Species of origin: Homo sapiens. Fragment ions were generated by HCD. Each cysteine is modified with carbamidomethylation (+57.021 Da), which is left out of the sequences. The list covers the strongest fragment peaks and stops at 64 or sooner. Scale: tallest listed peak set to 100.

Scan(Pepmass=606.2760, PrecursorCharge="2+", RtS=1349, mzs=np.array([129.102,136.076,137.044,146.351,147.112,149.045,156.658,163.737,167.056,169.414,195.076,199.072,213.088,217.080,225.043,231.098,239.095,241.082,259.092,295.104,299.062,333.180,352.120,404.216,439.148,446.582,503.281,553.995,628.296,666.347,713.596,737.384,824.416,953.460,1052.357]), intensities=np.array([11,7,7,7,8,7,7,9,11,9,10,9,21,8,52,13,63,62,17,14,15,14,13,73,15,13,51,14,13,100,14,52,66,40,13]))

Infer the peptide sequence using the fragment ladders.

For the precursor at m/z 606.2760 in charge state 2+, the neutral mass is 1210.537 Da.

Here is the y series, read from the C-terminus and starting from water plus a proton (19.018):
y1 147.112: +128.094 = K
y(n) 333.180: +186.068 = possibly W, or A + D, or E + G
y(n) 404.216: +71.036 = A
y(n) 503.281: +99.065 = V
y(n) 666.347: +163.066 = Y
y(n) 737.384: +71.037 = A
y(n) 824.416: +87.032 = S
y(n) 953.460: +129.044 = E
The last y ion falls 258.08 short of MH+, which corresponds to perhaps E + E

These steps get as far as [258.08]ESAYVA[186.068]K, leaving the gaps open.

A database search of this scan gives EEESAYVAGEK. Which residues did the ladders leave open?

258.08: EE, 258.085 by calculation
186.068: GE, 186.064 by calculation
The whole peptide comes to 1210.535 Da, against 1210.537 measured.

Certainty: 99%
Ions assigned: [(147.11, "y1"), (333.18, "y3"), (404.22, "y4"), (503.28, "y5"), (666.35, "y6"), (737.38, "y7"), (824.42, "y8"), (953.46, "y9"), (259.09, "b2"), (129.10, "y1-H2O"), (241.08, "b2-H2O"), (231.10, "a2"), (199.07, "internal-ES-H2O"), (217.08, "internal-ES"), (136.08, "imm(Y)")]